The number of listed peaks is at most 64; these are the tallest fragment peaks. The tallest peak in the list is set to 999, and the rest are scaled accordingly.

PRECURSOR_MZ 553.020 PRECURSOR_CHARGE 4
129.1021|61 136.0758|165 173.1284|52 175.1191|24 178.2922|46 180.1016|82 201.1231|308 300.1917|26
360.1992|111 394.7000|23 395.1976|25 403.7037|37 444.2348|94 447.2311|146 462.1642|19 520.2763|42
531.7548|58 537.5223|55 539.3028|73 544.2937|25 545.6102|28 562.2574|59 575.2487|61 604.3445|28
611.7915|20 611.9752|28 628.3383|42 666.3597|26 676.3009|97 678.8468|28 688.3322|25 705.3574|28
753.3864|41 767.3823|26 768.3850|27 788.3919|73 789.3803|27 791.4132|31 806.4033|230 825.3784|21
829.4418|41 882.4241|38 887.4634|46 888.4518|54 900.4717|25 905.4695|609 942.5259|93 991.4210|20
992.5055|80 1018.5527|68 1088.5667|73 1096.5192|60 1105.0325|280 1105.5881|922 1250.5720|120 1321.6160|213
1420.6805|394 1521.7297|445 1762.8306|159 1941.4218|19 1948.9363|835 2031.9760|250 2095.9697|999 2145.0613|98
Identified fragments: no assignments
Peptide matches: unidentified
Observed mass: 2208.051 Da

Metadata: The sample was sourced from Mus musculus. Experimental condition: material: CD4+ effector T cells; extract: Strep-Tactin affinity purification of PD-1 complexes. Proteolysis: trypsin. Measured on Orbitrap Fusion Lumos. Fragment m/z values are singly charged equivalents where a charge could be assigned, and as recorded otherwise.